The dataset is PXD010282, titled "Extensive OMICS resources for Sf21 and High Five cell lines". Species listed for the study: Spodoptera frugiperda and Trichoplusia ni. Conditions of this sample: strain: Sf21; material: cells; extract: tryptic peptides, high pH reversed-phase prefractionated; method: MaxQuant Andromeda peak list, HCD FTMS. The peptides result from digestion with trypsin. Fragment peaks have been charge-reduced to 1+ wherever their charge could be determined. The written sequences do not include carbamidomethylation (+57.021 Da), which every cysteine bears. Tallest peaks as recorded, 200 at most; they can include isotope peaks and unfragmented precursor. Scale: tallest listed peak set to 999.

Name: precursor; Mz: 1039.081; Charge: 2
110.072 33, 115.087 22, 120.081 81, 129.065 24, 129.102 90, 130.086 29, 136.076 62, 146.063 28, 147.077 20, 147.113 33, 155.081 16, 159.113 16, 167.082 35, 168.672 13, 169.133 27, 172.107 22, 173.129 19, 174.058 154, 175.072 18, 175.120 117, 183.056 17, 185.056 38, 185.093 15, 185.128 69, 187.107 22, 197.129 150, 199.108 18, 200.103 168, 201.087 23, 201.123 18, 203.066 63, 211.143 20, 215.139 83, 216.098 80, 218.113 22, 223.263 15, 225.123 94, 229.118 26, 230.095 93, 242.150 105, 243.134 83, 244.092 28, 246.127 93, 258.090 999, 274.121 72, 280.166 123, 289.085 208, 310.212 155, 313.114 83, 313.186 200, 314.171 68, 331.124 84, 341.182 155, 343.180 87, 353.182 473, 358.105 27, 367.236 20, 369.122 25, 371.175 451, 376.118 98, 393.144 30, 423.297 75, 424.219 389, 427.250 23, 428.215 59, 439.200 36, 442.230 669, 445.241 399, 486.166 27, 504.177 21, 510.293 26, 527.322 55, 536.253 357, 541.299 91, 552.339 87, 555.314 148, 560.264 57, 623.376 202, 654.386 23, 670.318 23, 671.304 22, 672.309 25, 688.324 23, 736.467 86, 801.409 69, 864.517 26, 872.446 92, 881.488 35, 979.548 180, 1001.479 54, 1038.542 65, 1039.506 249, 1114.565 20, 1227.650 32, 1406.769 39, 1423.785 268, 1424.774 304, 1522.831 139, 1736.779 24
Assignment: EIQAIVPVLLEALQDPSNK (firm)
Chemical formula: C93H157N23O30; Intensity explained: 42%; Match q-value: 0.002; Precursor neutral mass: 2076.147 Da
Fragment ions:
mz,ion
147.113,y1
445.241,y4
560.264,y5
688.324,y6
801.409,y7
872.446,y8
1001.479,y9
1114.565,y10
1227.650,y11
1423.785,y13
1522.831,y14
243.134,b2
442.230,b4
555.314,b5
654.386,b6
129.102,y1-H2O
130.086,y1-NH3
428.215,y4-NH3
670.318,y6-H2O
671.304,y6-NH3
1406.769,y13-NH3
225.123,b2-H2O
353.182,b3-H2O
424.219,b4-H2O
215.139,a2
527.322,a5
310.212,internal IVP
313.186,internal IQA
314.171,internal LEA
423.297,internal PVLL
552.339,internal PVLLE
623.376,internal PVLLEA